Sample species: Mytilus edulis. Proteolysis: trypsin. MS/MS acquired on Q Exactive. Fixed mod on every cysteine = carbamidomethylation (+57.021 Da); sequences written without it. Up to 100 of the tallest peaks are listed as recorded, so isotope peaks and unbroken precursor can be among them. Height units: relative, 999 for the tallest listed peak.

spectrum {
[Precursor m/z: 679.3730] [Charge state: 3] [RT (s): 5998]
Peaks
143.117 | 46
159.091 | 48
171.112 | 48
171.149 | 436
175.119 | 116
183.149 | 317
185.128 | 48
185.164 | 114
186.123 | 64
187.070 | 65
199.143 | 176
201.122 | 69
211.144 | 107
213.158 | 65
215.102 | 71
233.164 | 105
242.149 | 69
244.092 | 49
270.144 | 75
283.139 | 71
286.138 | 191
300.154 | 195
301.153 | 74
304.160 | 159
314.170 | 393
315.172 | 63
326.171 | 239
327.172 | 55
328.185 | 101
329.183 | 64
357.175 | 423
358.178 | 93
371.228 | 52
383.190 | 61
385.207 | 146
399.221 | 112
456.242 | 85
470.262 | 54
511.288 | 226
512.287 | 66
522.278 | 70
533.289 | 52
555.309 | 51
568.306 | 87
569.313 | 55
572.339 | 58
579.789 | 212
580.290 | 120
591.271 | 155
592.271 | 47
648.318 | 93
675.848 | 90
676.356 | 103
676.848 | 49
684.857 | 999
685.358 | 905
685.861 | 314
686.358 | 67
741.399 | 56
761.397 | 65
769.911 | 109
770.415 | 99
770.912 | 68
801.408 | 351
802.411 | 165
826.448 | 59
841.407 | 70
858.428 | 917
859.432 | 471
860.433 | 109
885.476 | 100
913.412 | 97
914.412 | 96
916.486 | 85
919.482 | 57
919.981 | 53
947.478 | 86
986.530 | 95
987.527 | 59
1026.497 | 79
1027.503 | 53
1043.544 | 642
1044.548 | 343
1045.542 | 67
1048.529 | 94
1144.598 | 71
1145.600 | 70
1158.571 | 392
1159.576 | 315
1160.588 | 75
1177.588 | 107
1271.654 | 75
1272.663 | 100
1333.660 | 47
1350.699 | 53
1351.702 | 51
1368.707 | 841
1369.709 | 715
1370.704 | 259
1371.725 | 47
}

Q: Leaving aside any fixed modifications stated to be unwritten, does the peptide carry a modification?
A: No modifications to list.

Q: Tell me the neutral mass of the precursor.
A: Neutral mass = 3 × (m/z − 1.00728) = 2035.097 Da.

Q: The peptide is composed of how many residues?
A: It has 20 residues.

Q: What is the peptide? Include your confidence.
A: VVDALGIPIDGKGPLGTEER
Reliability: secure
Next best: none close

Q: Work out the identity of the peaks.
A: internal-LG-CO 143.117 | internal-LG 171.112 | a2 171.149 | y1 175.119 | internal-IP-CO 183.149 | internal-AL 185.128 | internal-GK 186.123 | internal-DA 187.070 | b2 199.143 | internal-IP 211.144 | internal-VD 215.102 | internal-ALG 242.149 | internal-VDA 286.138 | internal-DAL 300.154 | y2 304.160 | b3 314.170 | b3 13C 315.172 | internal-PID 326.171 | internal-PID 13C 327.172 | internal-DALG 357.175 | internal-DALG 13C 358.178 | internal-PIDG 383.190 | b4 385.207 | internal-VDAL 399.221 | internal-PIDGK 511.288 | internal-PIDGK 13C 512.287 | y10++ 522.278 | b6 555.309 | internal-PIDGKG 568.306 | internal-PIDGKG 13C 569.313 | y11++ 579.789 | y11++ 13C 580.290 | y5 591.271 | y5 13C 592.271 | y13-H2O++ 675.848 | y13-H2O++ 13C 676.356 | y13++ 684.857 | y13++ 13C 685.358 | y13++ 13C2 685.861 | y13++ 13C3 686.358 | y14++ 741.399 | y15-NH3++ 761.397 | y15++ 769.911 | y15++ 13C 770.415 | y15++ 13C2 770.912 | y7 801.408 | y7 13C 802.411 | y16++ 826.448 | y8-NH3 841.407 | y8 858.428 | y8 13C 859.432 | y8 13C2 860.433 | y18++ 919.482 | y18++ 13C 919.981 | y9 986.530 | y9 13C 987.527 | y10 1043.544 | y10 13C 1044.548 | y10 13C2 1045.542 | y11 1158.571 | y11 13C 1159.576 | y11 13C2 1160.588 | y12 1271.654 | y12 13C 1272.663 | y13-H2O 1350.699 | y13-H2O 13C 1351.702 | y13 1368.707 | y13 13C 1369.709 | y13 13C2 1370.704